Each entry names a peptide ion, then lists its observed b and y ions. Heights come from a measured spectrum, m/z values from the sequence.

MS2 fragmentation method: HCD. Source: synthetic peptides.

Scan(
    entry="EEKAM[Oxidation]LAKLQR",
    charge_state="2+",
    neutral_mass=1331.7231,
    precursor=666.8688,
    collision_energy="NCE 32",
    m_z=[175.119,259.092,303.178,387.187,416.262,458.225,473.779,537.826,544.357,602.348,605.260,615.394,718.344,728.478,875.513,946.550],
    abundance=[36,16,23,14,36,35,17,100,48,34,9,83,10,58,46,62],
    label=["y1+","b2+","y2+","b3+","y3+","b4+","y8++","y9++","y4+","y10++","b5+","y5+","b6+","y6+","y7+","y8+"]
)

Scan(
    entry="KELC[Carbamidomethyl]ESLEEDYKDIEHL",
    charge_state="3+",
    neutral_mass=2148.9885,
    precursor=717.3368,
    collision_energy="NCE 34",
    m_z=[132.102,258.145,269.161,371.229,374.171,377.708,398.203,459.240,511.287,516.753,531.260,581.275,626.314,645.796,660.302,702.338,745.854,747.334,754.409,810.375,820.361,860.418,876.903,890.391,917.473,941.425,946.933,989.461,1011.454,1032.500,1118.503,1161.542,1233.530,1290.585,1396.594,1403.669],
    abundance=[9,16,100,19,5,11,21,28,14,9,9,4,46,9,14,5,9,26,28,4,21,23,4,11,18,5,7,12,5,16,4,12,14,7,4,2],
    label=["y1+","b2+","y2+","b3+","b6++","y6++","y3+","y7++","y4+","y8++","b4+","y9++","y5+","y10++","b5+","y11++","y12++","b6+","y6+","y13++","b13++","b7+","b14++","y14++","y7+","b15++","y15++","b8+","y16++","y8+","b9+","y9+","b10+","y10+","b11+","y11+"]
)

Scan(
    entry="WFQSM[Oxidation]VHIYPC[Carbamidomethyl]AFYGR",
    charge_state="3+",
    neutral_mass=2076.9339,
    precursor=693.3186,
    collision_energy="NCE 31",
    m_z=[175.119,232.140,307.158,334.155,395.204,435.700,462.214,466.708,517.232,542.272,613.309,642.303,691.837,765.355,773.340,808.871,870.393,872.900,946.435,1033.456,1146.540,1283.599,1382.667],
    abundance=[8,3,2,12,6,22,5,5,5,7,12,16,4,7,13,30,100,27,43,75,29,18,2],
    label=["y1+","y2+","y5++","b2+","y3+","y7++","b3+","b7++","y8++","y4+","y5+","y10++","y11++","y12++","y6+","y13++","y7+","y14++","y15++","y8+","y9+","y10+","y11+"]
)

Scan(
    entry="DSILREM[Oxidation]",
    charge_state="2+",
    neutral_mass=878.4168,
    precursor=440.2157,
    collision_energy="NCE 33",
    m_z=[166.053,203.066,295.096,316.150,339.186,451.197,564.281,585.336,677.365,764.397],
    abundance=[17,13,2,3,6,28,100,4,27,1],
    label=["y1+","b2+","y2+","b3+","y5++","y3+","y4+","b5+","y5+","y6+"]
)

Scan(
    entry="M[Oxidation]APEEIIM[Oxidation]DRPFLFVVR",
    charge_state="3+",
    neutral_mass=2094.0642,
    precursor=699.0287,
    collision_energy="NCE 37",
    m_z=[175.119,219.080,274.187,316.133,373.256,439.268,517.319,520.324,574.832,633.408,648.350,704.892,761.434,825.955,877.529,890.477,939.003,974.522,1033.630],
    abundance=[89,65,11,4,7,4,100,11,13,7,13,22,24,35,48,35,43,4,7],
    label=["y1+","b2+","y2+","b3+","y3+","y7++","y8++","y4+","y9++","y5+","y10++","y11++","y12++","y13++","y7+","y14++","y15++","y16++","y8+"]
)

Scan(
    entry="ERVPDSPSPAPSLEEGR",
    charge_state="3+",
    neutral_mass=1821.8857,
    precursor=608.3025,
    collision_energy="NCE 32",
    m_z=[175.119,232.140,286.151,342.669,361.183,385.219,391.196,394.201,429.719,434.712,478.246,483.238,490.226,518.757,597.299,603.310,684.331,690.342,769.378,781.384,787.394,858.432,868.416,955.484,1036.506,1042.516],
    abundance=[2,6,2,1,6,3,5,60,2,4,10,6,9,3,18,13,30,24,4,1,100,13,40,31,16,5],
    label=["y1+","y2+","b2+","b6++","y3+","b3+","b7++","y7++","y8++","b8++","y9++","b9++","y4+","b10++","b5+","y5+","b6+","y6+","y15++","b7+","y7+","y8+","b8+","y9+","b10+","y10+"]
)

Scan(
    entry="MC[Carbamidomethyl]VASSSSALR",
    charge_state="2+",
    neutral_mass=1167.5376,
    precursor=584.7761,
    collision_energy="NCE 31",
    m_z=[175.119,292.078,391.147,439.241,446.272,462.184,519.256,533.304,620.336,707.368,778.405,877.474,1037.504],
    abundance=[9,63,22,1,5,5,5,10,27,58,100,90,13],
    label=["y1+","b2+","b3+","y9++","y4+","b4+","y10++","y5+","y6+","y7+","y8+","y9+","y10+"]
)

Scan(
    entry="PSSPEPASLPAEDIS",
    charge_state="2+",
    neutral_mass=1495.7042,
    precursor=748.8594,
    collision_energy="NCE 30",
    m_z=[185.092,219.134,272.124,463.203,498.219,631.293,666.309,744.377,753.341,831.409,866.425,999.499,1034.515,1163.558,1278.585],
    abundance=[8,14,22,5,73,100,27,22,22,5,93,14,7,5,71],
    label=["b2+","y2+","b3+","y4+","b5+","y6+","b7+","y7+","b8+","y8+","b9+","y10+","b11+","b12+","b13+"]
)

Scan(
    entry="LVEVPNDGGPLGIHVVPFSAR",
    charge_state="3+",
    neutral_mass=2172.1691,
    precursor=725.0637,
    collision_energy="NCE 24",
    m_z=[213.160,342.202,441.271,577.309,676.378,703.899,761.412,818.434,866.960,912.505,916.494,981.016],
    abundance=[20,38,13,6,2,5,2,3,100,2,8,13],
    label=["b2+","b3+","b4+","y5+","y6+","y14++","y15++","y16++","y17++","y8+","y18++","y19++"]
)